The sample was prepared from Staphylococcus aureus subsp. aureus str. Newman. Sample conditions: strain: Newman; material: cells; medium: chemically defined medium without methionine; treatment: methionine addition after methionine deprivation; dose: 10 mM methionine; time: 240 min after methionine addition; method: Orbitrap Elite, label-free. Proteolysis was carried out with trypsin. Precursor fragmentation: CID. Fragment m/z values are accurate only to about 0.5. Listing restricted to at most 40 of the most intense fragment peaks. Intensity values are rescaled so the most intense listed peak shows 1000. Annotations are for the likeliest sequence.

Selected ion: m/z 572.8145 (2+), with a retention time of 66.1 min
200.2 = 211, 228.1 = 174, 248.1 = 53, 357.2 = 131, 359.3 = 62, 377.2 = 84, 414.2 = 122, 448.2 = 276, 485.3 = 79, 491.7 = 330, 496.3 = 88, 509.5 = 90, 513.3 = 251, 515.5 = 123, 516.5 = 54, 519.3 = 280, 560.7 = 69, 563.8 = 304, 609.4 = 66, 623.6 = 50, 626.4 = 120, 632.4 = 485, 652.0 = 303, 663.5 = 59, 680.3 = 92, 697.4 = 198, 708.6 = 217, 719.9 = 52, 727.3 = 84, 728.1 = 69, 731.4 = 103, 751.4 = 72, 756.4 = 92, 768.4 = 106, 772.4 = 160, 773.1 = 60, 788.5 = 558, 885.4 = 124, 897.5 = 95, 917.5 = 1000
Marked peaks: 200.2 -> a2+ | 228.1 -> b2+ | 248.1 -> y2+ | 357.2 -> b3+ | 359.3 -> y3-H2O+ | 377.2 -> y3+ | 414.2 -> b4+ | 448.2 -> y4+ | 485.3 -> a5+ | 513.3 -> b5+ | 519.3 -> y5+ | 563.8 -> p-H2O++ | 609.4 -> b6-NH3+ | 626.4 -> b6+ | 632.4 -> y6+ | 697.4 -> b7+ | 731.4 -> y7+ | 768.4 -> b8+ | 788.5 -> y8+ | 897.5 -> b9+ | 917.5 -> y9+
Interpretation: [Carbamidomethyl]-GLEGVIAAETK
Estimated confidence: probable
Chemical formula: C49H85N13O18; Matched intensity: 68%; Bonds covered: 8 of 10; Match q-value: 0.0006; Protein match: Citrate synthase (citZ, A0A0H3K8Z0); Position in protein: 7-17; Taxon: Staphylococcus aureus; Precursor neutral mass: 1143.614 Da; Stretches of unproven order: G1-L2, T10-K11